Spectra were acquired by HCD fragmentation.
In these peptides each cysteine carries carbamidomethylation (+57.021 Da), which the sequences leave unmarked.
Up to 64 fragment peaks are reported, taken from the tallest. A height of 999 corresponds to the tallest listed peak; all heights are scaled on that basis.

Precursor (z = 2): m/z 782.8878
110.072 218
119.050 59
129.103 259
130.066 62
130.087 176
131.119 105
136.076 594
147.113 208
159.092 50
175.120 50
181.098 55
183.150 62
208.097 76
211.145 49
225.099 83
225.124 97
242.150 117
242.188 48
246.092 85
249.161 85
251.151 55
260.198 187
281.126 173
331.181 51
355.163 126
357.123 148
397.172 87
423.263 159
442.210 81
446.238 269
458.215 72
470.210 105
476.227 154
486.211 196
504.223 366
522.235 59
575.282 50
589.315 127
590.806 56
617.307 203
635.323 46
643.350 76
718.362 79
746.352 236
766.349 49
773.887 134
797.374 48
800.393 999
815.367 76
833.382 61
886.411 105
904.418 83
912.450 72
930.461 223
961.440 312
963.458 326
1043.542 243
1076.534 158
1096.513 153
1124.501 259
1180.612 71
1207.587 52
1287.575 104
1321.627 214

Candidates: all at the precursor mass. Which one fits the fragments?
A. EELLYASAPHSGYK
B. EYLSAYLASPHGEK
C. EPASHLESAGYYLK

Answer: C
Matched ions (b and y): 2 for A, 2 for B and 11 for C.

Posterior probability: 0.99
Annotation: 110.072 immonium H | 129.103 y1-H2O | 130.087 y1-NH3 | 136.076 immonium Y | 147.113 y1 | 225.099 internal SH | 242.188 y2-H2O | 251.151 internal HL | 260.198 y2 | 423.263 y3 | 504.223 b5-H2O | 522.235 b5 | 590.806 y10^2 | 617.307 b6-H2O | 635.323 b6 | 643.350 y5 | 718.362 y13^2 | 746.352 b7-H2O | 773.887 precursor-H2O^2 | 833.382 b8-H2O | 904.418 b9-H2O | 912.450 y8-H2O | 930.461 y8 | 961.440 b10-H2O | 1043.542 y9 | 1124.501 b11-H2O | 1180.612 y10 | 1287.575 b12-H2O